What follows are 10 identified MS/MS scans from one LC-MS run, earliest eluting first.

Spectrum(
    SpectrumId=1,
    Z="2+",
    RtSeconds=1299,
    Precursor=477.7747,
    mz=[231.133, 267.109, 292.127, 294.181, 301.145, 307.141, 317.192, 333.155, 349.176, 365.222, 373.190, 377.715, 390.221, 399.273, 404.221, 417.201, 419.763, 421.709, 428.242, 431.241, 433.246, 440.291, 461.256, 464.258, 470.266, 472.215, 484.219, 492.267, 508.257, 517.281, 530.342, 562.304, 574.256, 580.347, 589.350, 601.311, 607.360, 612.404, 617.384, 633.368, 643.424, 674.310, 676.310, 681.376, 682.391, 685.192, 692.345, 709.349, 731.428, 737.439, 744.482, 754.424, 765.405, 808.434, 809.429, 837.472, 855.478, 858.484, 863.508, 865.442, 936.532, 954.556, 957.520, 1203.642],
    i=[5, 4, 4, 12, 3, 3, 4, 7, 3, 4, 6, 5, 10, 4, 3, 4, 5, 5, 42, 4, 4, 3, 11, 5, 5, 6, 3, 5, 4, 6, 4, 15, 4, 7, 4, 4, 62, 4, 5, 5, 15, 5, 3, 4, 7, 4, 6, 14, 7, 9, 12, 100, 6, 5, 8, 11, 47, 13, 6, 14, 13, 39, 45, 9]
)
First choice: VTFKNAFK (0.99)
Bonds covered: 6 of 7
Peak annotations: 294.18 -> y2 +FK, 365.22 -> y3 +A, 607.36 -> y5 +KN, 754.42 -> y6 +F, 377.72 -> y6++, 855.48 -> y7 +T, 428.24 -> y7++, 808.43 -> b7, 837.47 -> y7-H2O, 333.16 -> internal-NAF

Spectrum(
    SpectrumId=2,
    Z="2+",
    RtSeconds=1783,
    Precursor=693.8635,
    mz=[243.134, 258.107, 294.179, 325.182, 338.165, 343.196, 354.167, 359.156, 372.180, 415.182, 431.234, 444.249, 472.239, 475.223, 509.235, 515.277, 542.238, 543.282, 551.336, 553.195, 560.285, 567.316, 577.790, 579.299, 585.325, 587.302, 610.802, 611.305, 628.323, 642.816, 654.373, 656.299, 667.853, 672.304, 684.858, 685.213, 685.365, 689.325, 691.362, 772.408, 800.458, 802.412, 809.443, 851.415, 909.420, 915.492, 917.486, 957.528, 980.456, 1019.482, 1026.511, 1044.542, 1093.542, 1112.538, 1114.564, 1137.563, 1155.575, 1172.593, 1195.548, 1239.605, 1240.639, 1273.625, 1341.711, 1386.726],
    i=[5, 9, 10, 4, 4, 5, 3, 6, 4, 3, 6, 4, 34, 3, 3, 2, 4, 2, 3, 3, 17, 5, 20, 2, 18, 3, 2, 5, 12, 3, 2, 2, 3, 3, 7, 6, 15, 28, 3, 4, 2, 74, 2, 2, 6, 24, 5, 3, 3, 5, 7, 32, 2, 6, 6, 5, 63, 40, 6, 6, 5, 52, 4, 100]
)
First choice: ITQEIIEEHFK (0.99)
Bonds covered: 10 of 10
Peak annotations: 294.18 -> y2 +FK, 431.23 -> y3 +H, 560.29 -> y4 +E, 689.33 -> y5 +E, 802.41 -> y6 +I, 915.49 -> y7 +I, 1044.54 -> y8 +E, 1172.59 -> y9 +Q, 1273.63 -> y10 +T, 343.20 -> b3 +ITQ, 472.24 -> b4 +E, 585.33 -> b5 +I, 1093.54 -> b9, 1240.64 -> b10 +F, 672.30 -> y5-NH3, 1026.51 -> y8-H2O, 1155.58 -> y9-NH3, 577.79 -> y9-H2O++, 628.32 -> y10-H2O++, 325.18 -> b3-H2O, 567.32 -> b5-H2O, 809.44 -> b7-H2O, 684.86 -> precursor-H2O++, 685.37 -> precursor-NH3++, 1386.73 -> precursor, 243.13 -> internal-EI, 258.11 -> internal-QE, 359.16 -> internal-TQE, 509.24 -> internal-IEEH

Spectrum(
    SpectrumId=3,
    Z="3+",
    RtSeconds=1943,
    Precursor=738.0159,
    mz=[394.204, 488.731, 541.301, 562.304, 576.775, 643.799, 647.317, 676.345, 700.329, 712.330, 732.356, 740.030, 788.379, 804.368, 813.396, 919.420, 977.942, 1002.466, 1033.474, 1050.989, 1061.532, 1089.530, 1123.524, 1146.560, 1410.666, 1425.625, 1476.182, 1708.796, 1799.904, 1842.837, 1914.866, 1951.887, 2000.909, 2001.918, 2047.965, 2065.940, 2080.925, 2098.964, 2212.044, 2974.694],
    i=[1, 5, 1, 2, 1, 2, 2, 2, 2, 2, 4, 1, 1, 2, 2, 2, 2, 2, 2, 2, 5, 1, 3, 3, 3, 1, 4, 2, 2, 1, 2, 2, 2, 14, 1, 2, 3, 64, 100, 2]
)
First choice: IPSDKFTHYGFDQNGMNLK (0.99)
Bonds covered: 12 of 18
Peak annotations: 562.30 -> y5, 676.35 -> y6 +N, 919.42 -> y8 +DQ, 1123.52 -> y10 +GF, 643.80 -> y11++ +Y, 712.33 -> y12++ +H, 1914.87 -> y16, 2001.92 -> y17 +S, 2098.96 -> y18 +P, 700.33 -> y18+++, 541.30 -> b5, 1089.53 -> b9, 1146.56 -> b10 +G, 647.32 -> b11++ +F, 2065.94 -> b18, 1033.47 -> b18++, 2080.93 -> y18-H2O, 2047.97 -> b18-H2O, 732.36 -> precursor-NH3+++, 2212.04 -> precursor

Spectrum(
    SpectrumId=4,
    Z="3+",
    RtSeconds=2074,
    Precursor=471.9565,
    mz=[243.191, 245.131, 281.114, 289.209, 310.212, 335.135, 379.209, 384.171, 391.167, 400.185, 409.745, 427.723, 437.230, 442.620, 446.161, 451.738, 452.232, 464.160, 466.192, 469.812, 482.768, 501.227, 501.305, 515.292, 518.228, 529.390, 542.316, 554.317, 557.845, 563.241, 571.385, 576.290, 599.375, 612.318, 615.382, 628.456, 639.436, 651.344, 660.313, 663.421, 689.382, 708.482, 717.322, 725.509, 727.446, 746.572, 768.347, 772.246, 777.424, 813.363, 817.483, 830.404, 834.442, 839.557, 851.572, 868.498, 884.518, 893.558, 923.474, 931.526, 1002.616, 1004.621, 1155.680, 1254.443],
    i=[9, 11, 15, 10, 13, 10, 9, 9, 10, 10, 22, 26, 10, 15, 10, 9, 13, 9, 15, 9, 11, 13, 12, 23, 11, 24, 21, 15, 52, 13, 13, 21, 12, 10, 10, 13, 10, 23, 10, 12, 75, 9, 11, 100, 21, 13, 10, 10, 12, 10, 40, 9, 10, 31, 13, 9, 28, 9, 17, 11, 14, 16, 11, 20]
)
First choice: IAGGLYNPVILKR (0.99)
Bonds covered: 6 of 12
Peak annotations: 529.39 -> y4, 628.46 -> y5 +V, 725.51 -> y6 +P, 839.56 -> y7 +N, 1002.62 -> y8 +Y, 615.38 -> y11++ +GGL, 689.38 -> b7, 708.48 -> y6-NH3, 1155.68 -> y10-NH3

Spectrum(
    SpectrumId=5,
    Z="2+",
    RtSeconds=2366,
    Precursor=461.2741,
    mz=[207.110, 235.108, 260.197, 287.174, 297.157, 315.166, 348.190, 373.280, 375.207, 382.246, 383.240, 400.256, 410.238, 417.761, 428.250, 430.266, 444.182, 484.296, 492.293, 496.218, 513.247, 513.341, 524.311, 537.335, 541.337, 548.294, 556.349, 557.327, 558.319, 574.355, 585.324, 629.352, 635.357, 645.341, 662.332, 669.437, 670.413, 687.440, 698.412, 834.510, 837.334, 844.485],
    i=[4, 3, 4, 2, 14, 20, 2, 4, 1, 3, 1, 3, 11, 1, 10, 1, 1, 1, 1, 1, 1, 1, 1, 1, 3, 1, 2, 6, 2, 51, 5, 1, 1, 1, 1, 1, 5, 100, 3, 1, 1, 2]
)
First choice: SFINSIIK (0.99)
Bonds covered: 5 of 7
Peak annotations: 260.20 -> y2 +IK, 373.28 -> y3 +I, 574.36 -> y5 +NS, 687.44 -> y6 +I, 834.51 -> y7 +F, 417.76 -> y7++, 235.11 -> b2 +SF, 348.19 -> b3 +I, 556.35 -> y5-H2O, 557.33 -> y5-NH3, 669.44 -> y6-H2O, 670.41 -> y6-NH3, 207.11 -> a2, 297.16 -> internal-INS-H2O, 315.17 -> internal-INS, 428.25 -> internal-INSI

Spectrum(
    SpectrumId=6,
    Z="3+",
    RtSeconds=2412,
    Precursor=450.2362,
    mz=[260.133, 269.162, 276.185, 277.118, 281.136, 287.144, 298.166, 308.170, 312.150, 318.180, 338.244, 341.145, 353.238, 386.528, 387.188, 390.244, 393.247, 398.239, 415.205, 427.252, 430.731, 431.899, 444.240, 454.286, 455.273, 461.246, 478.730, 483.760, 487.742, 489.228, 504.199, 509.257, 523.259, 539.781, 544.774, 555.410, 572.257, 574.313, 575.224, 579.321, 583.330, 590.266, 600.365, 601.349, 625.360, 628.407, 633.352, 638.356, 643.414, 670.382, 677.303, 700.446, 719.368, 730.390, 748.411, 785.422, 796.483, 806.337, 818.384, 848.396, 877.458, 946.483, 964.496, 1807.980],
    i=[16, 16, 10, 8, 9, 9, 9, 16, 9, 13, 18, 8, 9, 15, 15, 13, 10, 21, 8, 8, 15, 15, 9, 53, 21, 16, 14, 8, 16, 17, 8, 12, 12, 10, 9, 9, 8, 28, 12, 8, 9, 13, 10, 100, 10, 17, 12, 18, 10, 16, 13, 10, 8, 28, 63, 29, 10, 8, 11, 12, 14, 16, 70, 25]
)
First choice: ELAASEFFGHLK (0.90)
Bonds covered: 5 of 11
Peak annotations: 454.29 -> y4, 601.35 -> y5 +F, 748.41 -> y6 +F, 877.46 -> y7 +E, 964.50 -> y8 +S, 946.48 -> y8-H2O, 509.26 -> y9-H2O++, 544.77 -> y10-H2O++, 444.24 -> precursor-H2O+++, 489.23 -> internal-FFGH

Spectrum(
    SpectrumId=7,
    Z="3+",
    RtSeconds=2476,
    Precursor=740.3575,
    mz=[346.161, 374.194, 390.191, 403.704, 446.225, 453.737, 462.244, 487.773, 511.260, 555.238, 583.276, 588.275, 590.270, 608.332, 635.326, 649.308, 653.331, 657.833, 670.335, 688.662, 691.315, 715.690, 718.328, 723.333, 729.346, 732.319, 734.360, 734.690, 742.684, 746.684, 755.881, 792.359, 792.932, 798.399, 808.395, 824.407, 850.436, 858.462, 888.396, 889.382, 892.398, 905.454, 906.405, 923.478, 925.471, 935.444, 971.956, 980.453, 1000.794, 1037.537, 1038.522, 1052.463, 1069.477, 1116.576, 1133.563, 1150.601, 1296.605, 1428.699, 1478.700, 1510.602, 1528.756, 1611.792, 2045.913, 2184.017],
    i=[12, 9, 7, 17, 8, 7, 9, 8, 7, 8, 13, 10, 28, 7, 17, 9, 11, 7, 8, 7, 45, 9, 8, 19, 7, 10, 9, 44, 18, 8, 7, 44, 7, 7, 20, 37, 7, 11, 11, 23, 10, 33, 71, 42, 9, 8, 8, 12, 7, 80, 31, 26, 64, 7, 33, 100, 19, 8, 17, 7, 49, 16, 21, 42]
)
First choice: SRFFNATVNLYNTTWNDR (0.90)
Bonds covered: 8 of 17
Peak annotations: 590.27 -> y4, 691.32 -> y5 +T, 346.16 -> y5++, 792.36 -> y6 +T, 906.41 -> y7 +N, 1069.48 -> y8 +Y, 1296.61 -> y10 +NL, 824.41 -> b7, 923.48 -> b8 +V, 462.24 -> b8++, 1037.54 -> b9 +N, 1150.60 -> b10 +L, 1528.76 -> b13 +YNT, 888.40 -> y7-H2O, 889.38 -> y7-NH3, 1052.46 -> y8-NH3, 583.28 -> y9-NH3++, 1478.70 -> y12-H2O, 403.70 -> b7-H2O++, 905.45 -> b8-H2O, 1133.56 -> b10-NH3, 755.88 -> b13-H2O++, 1611.79 -> b14-H2O, 734.36 -> precursor-H2O+++, 734.69 -> precursor-NH3+++

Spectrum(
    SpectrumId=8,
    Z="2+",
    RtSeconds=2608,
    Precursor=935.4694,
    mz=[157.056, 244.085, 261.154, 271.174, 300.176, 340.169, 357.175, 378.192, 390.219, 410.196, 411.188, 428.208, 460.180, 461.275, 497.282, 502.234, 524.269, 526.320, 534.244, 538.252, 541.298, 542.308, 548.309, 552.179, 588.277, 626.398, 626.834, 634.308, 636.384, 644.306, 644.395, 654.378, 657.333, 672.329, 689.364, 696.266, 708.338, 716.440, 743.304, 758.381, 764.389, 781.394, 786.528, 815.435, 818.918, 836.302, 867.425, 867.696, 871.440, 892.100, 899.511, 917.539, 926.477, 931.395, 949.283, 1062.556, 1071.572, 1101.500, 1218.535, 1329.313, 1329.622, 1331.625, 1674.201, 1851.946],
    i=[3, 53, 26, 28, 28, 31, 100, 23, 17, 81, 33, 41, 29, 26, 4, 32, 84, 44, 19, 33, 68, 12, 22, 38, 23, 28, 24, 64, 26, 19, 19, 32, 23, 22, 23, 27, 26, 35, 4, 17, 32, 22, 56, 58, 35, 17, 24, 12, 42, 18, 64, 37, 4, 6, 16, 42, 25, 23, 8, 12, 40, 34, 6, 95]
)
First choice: ENLALIDSFSEFKDNK (0.85)
Bonds covered: 7 of 15
Peak annotations: 261.15 -> y2 +NK, 867.43 -> y7, 1101.50 -> y9 +SF, 1329.62 -> y11 +ID, 357.18 -> b3 +ENL, 428.21 -> b4 +A, 541.30 -> b5 +L, 654.38 -> b6 +I, 634.31 -> y5-NH3, 410.20 -> b4-H2O, 411.19 -> b4-NH3, 524.27 -> b5-NH3

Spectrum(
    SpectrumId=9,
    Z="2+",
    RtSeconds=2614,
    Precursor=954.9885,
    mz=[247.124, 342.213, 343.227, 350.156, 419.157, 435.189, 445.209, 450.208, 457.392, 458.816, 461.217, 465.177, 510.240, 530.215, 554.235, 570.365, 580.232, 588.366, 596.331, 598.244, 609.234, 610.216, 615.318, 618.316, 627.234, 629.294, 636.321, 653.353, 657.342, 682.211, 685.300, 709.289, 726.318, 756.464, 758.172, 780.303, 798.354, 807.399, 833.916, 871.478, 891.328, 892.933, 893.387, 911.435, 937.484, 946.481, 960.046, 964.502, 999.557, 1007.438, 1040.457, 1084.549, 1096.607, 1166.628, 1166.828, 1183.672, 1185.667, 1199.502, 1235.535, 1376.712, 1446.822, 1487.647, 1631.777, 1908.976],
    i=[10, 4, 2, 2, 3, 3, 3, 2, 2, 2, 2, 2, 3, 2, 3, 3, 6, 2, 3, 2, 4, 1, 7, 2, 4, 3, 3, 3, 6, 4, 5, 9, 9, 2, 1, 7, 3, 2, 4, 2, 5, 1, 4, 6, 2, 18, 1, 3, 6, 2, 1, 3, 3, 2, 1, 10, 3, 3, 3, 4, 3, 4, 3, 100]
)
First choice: QYGDYVALNEVSLNVPK (0.90)
Bonds covered: 5 of 16
Peak annotations: 570.37 -> y5, 756.46 -> y7 +VS, 999.56 -> y9 +NE, 1183.67 -> y11 +AL, 627.23 -> b5, 726.32 -> b6 +V, 1166.63 -> y11-NH3, 609.23 -> b5-H2O, 610.22 -> b5-NH3, 709.29 -> b6-NH3, 1007.44 -> b9-NH3, 946.48 -> precursor-NH3++, 1908.98 -> precursor, 435.19 -> internal-GDYV

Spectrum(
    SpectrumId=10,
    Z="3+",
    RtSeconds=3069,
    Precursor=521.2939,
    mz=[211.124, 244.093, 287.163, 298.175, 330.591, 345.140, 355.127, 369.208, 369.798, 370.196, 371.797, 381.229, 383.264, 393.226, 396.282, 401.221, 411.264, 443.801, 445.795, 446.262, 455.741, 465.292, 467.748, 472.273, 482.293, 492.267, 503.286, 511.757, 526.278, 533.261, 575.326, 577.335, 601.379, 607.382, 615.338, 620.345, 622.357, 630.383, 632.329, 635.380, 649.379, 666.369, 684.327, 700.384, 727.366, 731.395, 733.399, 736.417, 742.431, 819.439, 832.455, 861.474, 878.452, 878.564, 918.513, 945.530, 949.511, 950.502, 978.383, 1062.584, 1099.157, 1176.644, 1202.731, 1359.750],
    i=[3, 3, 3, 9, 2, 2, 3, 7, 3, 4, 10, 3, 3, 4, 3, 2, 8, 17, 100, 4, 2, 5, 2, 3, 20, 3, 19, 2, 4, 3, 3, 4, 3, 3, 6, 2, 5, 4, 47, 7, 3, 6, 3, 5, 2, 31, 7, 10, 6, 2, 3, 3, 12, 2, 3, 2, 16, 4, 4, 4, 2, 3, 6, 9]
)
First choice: TTPSIIAFVEGGEIK (0.90)
Bonds covered: 8 of 14
Peak annotations: 446.26 -> y4, 503.29 -> y5 +G, 632.33 -> y6 +E, 731.40 -> y7 +V, 878.45 -> y8 +F, 949.51 -> y9 +A, 1062.58 -> y10 +I, 1359.75 -> y13 +PSI, 666.37 -> b7-H2O, 244.09 -> internal-EGG, 298.18 -> internal-PSI, 411.26 -> internal-PSII

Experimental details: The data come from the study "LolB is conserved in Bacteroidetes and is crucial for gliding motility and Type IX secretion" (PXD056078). This one is from Flavobacterium johnsoniae. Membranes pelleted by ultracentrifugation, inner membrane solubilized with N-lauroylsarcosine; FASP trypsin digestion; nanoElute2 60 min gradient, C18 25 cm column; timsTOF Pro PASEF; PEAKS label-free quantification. Protease for the digest: trypsin. The experiment used timsTOF Pro as its mass spectrometer.